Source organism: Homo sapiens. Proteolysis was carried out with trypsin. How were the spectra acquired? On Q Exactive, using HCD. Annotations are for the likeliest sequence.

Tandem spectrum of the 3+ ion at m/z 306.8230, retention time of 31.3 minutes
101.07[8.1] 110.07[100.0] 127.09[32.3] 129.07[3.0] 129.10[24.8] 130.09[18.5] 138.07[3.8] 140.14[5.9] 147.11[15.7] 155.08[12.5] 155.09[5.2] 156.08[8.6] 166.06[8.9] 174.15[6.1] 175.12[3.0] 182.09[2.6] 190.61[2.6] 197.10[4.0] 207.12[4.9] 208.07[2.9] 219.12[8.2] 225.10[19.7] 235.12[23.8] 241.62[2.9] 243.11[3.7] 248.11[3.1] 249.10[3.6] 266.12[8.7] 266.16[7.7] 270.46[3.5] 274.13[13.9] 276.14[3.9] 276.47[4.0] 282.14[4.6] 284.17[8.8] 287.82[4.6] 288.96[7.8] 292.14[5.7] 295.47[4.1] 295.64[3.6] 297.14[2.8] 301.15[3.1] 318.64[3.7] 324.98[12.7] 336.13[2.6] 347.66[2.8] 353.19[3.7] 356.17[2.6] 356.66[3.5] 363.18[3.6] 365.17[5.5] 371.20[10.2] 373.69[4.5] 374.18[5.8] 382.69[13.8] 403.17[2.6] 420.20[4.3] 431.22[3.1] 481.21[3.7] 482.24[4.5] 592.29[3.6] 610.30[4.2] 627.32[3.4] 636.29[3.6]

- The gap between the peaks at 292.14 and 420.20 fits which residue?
  The distance between the peaks is 128.06, which fits the residue mass of glutamine (Q), 128.06.

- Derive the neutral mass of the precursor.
  917.447 Da, from (m/z − 1.00728) × 3.

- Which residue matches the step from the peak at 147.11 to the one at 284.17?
  gap=137.06; residue=histidine (H); residue mass=137.06

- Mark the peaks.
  {"y1": 147.11, "y2": 284.17, "y3": 371.20, "y5": 627.32, "y6^2": 382.69, "y7^2": 431.22, "y7^3": 287.82, "b2": 155.08, "b3": 292.14, "b4": 420.20, "y1-H2O": 129.10, "y1-NH3": 130.09, "y2-H2O": 266.16, "y3-H2O": 353.19, "y4-NH3^2": 241.62, "y5-NH3": 610.30, "y6-H2O^2": 373.69, "y6-NH3^2": 374.18, "b3-H2O": 274.13, "b4-NH3": 403.17, "a2": 127.09, "p-NH3^3": 301.15, "int. SH-CO": 197.10, "int. PH-CO": 207.12, "int. SH": 225.10, "int. PH": 235.12, "int. HQ": 266.12, "int. PHQ": 363.18, "Imm-Q": 101.07, "Imm-H": 110.07}

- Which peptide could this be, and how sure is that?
  GPHQQSHK
Est. probability: 99%